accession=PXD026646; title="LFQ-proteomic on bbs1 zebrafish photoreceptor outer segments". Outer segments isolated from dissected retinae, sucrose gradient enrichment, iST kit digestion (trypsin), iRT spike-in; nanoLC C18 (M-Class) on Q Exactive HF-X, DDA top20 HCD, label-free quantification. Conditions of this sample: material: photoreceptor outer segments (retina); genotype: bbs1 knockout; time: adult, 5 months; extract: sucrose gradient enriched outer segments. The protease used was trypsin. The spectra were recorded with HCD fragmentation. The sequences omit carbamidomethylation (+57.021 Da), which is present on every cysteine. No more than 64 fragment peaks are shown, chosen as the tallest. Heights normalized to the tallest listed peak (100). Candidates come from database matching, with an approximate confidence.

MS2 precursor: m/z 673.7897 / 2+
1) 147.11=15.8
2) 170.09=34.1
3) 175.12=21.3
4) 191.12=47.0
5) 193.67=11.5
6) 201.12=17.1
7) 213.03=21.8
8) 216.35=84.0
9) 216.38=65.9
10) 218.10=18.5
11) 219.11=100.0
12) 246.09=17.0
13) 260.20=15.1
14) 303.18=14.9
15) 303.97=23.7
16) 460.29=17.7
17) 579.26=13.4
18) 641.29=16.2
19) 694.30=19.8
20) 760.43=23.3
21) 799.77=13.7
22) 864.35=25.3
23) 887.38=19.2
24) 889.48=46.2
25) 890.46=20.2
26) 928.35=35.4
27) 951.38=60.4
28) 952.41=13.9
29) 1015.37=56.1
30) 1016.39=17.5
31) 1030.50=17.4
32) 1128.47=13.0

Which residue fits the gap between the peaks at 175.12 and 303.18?
The separation is 128.06, consistent with glutamine (Q) at residue mass 128.06.

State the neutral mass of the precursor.
1345.565 Da, where the mass equals 2 times (m/z − 1.00728).

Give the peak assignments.
175.12 → y1
303.18 → y2
579.26 → y4
928.35 → y7
1015.37 → y8
1128.47 → y9
219.11 → b2
864.35 → y7-CH4SO
951.38 → y8-CH4SO
191.12 → a2

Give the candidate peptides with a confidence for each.
FALSSM[+15.9949]DM[+15.9949]EQR
Reliability: 0.99
Not ruled out: none

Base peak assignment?
m/z 219.11 is labelled b2, which refers to the first 2 residues (FA), charge 1+.

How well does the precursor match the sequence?
Compared with the calculated m/z (673.7894), the error amounts to +0.5 ppm.